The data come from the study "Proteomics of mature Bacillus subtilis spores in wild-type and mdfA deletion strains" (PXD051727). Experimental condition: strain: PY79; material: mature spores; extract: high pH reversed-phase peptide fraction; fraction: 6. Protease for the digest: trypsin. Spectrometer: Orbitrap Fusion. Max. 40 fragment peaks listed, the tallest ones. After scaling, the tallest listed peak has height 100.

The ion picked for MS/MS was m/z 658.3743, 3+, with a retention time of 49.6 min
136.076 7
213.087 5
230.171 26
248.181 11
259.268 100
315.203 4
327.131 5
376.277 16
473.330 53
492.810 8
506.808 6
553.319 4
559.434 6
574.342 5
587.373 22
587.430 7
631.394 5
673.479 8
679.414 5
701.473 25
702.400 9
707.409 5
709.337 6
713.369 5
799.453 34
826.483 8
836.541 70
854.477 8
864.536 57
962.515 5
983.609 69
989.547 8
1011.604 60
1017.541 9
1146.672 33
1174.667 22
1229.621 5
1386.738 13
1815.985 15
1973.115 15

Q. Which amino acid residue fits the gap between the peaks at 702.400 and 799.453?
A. The peaks are 97.053 apart, matching proline (P) with residue mass 97.053.

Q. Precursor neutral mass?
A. 1972.101 Da, from (m/z − 1.00728) × 3.

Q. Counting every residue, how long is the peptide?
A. The peptide has 10 residues.

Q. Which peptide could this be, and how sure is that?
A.
1. (tmt)-K(tmt)NYFYPDNPK(tmt): confident, 99%

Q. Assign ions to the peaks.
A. 136.076 Y immonium, 213.087 internal PD, 230.171 tag ion, 327.131 internal PDN, 376.277 y1, 473.330 y2, 559.434 a1, 587.373 y3, 587.430 b1, 673.479 a2, 701.473 b2, 702.400 y4, 799.453 y5, 836.541 a3, 864.536 b3, 962.515 y6, 983.609 a4, 1011.604 b4, 1146.672 a5, 1174.667 b5, 1386.738 b7, 1973.115 prec

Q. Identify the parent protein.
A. Aspartyl/glutamyl-tRNA(Asn/Gln) amidotransferase subunit B (gatB, O30509), residues 79 to 88.